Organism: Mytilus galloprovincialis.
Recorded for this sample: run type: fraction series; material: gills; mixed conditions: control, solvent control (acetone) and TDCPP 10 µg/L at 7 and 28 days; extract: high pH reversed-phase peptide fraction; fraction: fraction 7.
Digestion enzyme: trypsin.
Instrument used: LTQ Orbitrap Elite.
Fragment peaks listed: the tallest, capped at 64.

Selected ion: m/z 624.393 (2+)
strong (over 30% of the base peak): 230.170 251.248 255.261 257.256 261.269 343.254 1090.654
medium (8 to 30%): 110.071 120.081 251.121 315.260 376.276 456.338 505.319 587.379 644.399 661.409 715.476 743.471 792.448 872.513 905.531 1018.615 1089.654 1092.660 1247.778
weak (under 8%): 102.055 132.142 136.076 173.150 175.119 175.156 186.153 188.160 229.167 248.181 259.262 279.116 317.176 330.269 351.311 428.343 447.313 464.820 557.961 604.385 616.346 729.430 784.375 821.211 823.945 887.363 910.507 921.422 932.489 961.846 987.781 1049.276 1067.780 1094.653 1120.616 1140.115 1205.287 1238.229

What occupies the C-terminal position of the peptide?
Lysine [K].

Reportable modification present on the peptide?
Yes, the peptide is modified: a TMT 6/10/11-plex tag on the N-terminus and a TMT 6/10/11-plex tag on K7.

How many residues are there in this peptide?
Number of residues: 7.

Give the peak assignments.
y(1) +K(+229.16): 376.276
y(2) +E: 505.319
y(3) +V: 604.385
y(4) +G: 661.409
y(5) +M: 792.448
y(6) +L: 905.531
b(1) +(+229.16)-L: 343.254
b(2) +L: 456.338
b(3) +M: 587.379
b(4) +G: 644.399
b(5) +V: 743.471
b(6) +E: 872.513
a(1): 315.260
a(2): 428.343
a(5): 715.476
precursor: 1247.778
immonium E: 102.055
whole tag: 230.170

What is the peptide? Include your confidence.
(+229.16)-LLMGVEK(+229.16) - 99%

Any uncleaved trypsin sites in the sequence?
None.

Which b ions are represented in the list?
b1, b2, b3, b4, b5 and b6.

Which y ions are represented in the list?
y1, y2, y3, y4, y5 and y6.

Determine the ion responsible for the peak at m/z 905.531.
You are looking at y(6) at m/z 905.531, which corresponds to the last 6 residues (LMGVEK), charge 1+.